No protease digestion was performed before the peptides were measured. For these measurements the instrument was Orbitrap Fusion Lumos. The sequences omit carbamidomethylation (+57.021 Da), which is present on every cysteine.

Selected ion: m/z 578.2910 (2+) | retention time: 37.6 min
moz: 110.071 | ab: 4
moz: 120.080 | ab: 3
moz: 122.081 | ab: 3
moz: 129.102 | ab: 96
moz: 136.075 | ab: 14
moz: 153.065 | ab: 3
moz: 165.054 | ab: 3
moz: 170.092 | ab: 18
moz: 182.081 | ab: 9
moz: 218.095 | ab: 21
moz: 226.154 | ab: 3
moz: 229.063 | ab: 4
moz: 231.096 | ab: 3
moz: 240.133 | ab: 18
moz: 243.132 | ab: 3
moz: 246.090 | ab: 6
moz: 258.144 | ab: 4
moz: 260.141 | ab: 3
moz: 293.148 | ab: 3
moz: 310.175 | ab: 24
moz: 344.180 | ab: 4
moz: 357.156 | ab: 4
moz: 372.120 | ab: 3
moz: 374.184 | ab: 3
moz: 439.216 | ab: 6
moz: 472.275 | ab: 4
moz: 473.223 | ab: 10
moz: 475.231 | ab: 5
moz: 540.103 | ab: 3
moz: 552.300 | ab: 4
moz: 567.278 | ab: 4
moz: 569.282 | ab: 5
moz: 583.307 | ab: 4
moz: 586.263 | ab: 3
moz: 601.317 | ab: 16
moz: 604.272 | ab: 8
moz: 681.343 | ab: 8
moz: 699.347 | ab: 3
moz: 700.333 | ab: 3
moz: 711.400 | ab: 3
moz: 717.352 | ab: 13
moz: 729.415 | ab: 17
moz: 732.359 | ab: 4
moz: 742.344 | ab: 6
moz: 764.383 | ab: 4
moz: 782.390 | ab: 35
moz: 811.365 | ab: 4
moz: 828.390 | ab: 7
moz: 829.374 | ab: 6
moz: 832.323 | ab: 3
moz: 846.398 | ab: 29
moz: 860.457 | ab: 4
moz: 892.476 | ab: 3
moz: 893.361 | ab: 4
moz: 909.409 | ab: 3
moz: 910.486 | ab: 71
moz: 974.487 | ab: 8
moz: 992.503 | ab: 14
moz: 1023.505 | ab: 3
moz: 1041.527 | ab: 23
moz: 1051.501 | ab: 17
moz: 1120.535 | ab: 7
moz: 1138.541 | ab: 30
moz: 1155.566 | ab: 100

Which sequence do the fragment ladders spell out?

The neutral mass is 1154.567 Da for the 2+ precursor at m/z 578.2910.

y series, reading in from the C-terminus, initial value water plus a proton (19.018):
y1 182.081: +163.063 = Y
y2 310.175: +128.094 = K
y3 439.216: +129.041 = E
y4 552.300: +113.084 = L/I
y5 681.343: +129.043 = E
y6 782.390: +101.047 = T
y7 910.486: +128.096 = K
y8 1041.527: +131.041 = M
Between the last y ion and the whole peptide (MH+): 114.05 = N

b ladder, read from the N-terminal end, beginning with a proton (1.007):
b2 246.090: +245.083 = a gap that fits M + N (order open)
b3 374.184: +128.094 = K
b4 475.231: +101.047 = T
b5 604.272: +129.041 = E
b6 717.352: +113.080 = L/I
b7 846.398: +129.046 = E
b8 974.487: +128.089 = K
From the last b ion to the whole peptide (MH+, less water): 163.08 = Y

Record: peptide NMKTELEKY, matched; mass 1154.564 Da, calculated. The steps do not tell L from I, so the letters chosen there are not shown by the ladders.

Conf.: 99%
Matched peaks: y1 182.081, y2 310.175, y3 439.216, y4 552.300, y5 681.343, y6 782.390, y7 910.486, y8 1041.527, b2 246.090, b3 374.184, b4 475.231, b5 604.272, b6 717.352, b7 846.398, b8 974.487, y2-NH3 293.148, y6-H2O 764.383, y7-H2O 892.476, y8-H2O 1023.505, b2-NH3 229.063, b3-NH3 357.156, b5-H2O 586.263, b6-H2O 699.347, b6-NH3 700.333, b7-H2O 828.390, b7-NH3 829.374, a2 218.095, p-H2O^2 569.282, p 1155.566, int(TE) 231.096, int(EK-H2O) 240.133, int(EL) 243.132, int(EK) 258.144, int(MK) 260.141, int(TEL) 344.180, int(KTEL) 472.275, int(TELE) 473.223, imm(Y) 136.075